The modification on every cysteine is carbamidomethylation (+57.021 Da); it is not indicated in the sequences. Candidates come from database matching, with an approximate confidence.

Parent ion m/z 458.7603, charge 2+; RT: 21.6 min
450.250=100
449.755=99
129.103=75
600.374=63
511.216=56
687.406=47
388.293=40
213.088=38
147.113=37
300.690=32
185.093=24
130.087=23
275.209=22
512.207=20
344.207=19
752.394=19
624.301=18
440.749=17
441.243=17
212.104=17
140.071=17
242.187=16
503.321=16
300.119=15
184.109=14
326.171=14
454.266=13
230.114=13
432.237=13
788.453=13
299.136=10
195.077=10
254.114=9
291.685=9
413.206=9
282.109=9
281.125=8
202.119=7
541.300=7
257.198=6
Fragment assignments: precursor-NH3++ 450.250 | precursor-H2O++ 449.755 | y1-H2O 129.103 | y5 600.374 | b5-H2O 511.216 | y6 687.406 | y3 388.293 | b2-NH3 213.088 | y1 147.113 | y5++ 300.690 | SP internal 185.093 | y1-NH3 130.087 | y2 275.209 | y6++ 344.207 | b7-H2O 752.394 | b6-H2O 624.301 | b2-H2O 212.104 | LK internal 242.187 | y4 503.321 | b3-NH3 300.119 | PDL internal 326.171 | PDLK internal 454.266 | b2 230.114 | y7 788.453 | b3-H2O 299.136 | y5-H2O++ 291.685 | SPDL internal 413.206 | a2 202.119 | y2-H2O 257.198
Best match: QTSPDLKK
Confidence: 0.99
Runners-up: none in contention
Molecular formula: C39H69N11O14 | Precursor error: +3.8 ppm | Protein match: Inhibitory synaptic factor 2A (INSYN2A, Q6ZSG2) | Protein's organism: Homo sapiens | Observed mass: 915.506 Da | Residues whose order the peaks leave open: none

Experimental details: Organism(s): Homo sapiens. Note that fragmentation was by HCD.